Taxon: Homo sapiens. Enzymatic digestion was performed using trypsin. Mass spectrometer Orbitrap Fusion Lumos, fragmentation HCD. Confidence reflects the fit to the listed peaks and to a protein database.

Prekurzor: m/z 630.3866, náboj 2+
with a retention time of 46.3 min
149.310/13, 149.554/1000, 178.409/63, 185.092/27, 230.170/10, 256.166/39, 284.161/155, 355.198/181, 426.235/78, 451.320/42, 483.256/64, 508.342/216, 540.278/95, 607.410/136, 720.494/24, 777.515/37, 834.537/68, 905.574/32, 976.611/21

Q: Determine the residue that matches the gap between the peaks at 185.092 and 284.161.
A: Observed difference: 99.069. Matching residue: valine (V). Residue mass: 99.068.

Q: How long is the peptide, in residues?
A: Number of residues: 11.

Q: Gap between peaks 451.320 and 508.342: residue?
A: The gap is 57.022, which matches glycine (G), residue mass 57.021.

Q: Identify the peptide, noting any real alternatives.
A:
1. [+42.0106]-AAVAAGGLVGK[+304.2071], confident

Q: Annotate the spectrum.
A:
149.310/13 [?], 149.554/1000 [?], 178.409/63 [?], 185.092/27 [b2], 230.170/10 [?], 256.166/39 [a3], 284.161/155 [b3], 355.198/181 [b4], 426.235/78 [b5], 451.320/42 [y1], 483.256/64 [b6], 508.342/216 [y2], 540.278/95 [b7], 607.410/136 [y3], 720.494/24 [y4], 777.515/37 [y5], 834.537/68 [y6], 905.574/32 [y7], 976.611/21 [y8]

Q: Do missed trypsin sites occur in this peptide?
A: Zero.

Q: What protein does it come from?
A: mRNA-decapping enzyme 1B (DCP1B, Q8IZD4), residues 2 to 12.

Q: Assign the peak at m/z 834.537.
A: m/z 834.537 = y6; the last 6 residues (GGLVGK), charge 1+.

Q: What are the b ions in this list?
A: b2, b3, b4, b5, b6 and b7.